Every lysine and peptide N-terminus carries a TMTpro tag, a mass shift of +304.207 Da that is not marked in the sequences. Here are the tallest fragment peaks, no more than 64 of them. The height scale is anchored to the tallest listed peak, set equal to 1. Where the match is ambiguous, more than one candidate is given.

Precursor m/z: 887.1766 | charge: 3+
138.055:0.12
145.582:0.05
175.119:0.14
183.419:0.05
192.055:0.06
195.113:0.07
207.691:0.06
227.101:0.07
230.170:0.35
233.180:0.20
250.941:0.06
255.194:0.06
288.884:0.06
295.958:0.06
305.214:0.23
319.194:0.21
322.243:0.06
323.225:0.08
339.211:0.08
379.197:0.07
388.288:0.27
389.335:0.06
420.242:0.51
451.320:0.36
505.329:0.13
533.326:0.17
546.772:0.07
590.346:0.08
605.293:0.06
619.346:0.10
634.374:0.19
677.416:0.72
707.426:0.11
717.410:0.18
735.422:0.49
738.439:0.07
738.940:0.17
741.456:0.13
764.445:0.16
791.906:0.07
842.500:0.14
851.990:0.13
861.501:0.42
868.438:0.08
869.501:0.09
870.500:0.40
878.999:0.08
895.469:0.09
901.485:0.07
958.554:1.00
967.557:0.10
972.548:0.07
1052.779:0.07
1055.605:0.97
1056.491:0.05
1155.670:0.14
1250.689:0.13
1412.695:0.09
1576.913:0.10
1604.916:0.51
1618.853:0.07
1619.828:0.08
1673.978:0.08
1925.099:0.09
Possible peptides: {"DITTPPNKEPPPSPEK": "confident, 99%"}
Modifications: only the fixed ones
Chemical formula: C101[13C]21H198N22[15N]6O36
Share of listed intensity explained: 66%
Cleavages seen: 11 of 15
From protein: Microtubule-associated protein 4 (Map4, P27546)
Protein positions: 655-670
Organism: Mus musculus
Peptide ends: one end was not made by the enzyme
Fragment ions: y6 at 958.554; y7 at 1055.605; y3 at 677.416; b1 at 420.242; b9 at 1604.916; b4 at 735.422; y5 at 861.501; PPNKE internal at 870.500; y1 at 451.320; intact tag at 305.214; b3 at 634.374; b4-H2O at 717.410; b2 at 533.326; y4 at 764.445; PPNK internal at 741.456; a2 at 505.329; a4 at 707.426; PPNKEP internal at 967.557; a9 at 1576.913; y12 at 1925.099; y3 2+ at 339.211; b8 2+ at 738.439; PPPS internal at 379.197; PP internal at 195.113; EP internal at 227.101; PPPSPE internal at 605.293

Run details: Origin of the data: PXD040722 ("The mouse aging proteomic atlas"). Material from Mus musculus was analysed. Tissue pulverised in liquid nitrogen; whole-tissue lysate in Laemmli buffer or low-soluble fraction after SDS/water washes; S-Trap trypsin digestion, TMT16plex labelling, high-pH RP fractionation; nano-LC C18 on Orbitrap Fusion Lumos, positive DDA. Sample conditions: strain: C57BL/6J; genotype: wild type; mixed in run: ages 6, 15, 24 and 30 months. The digest was prepared with trypsin. Recorded on Orbitrap Fusion Lumos.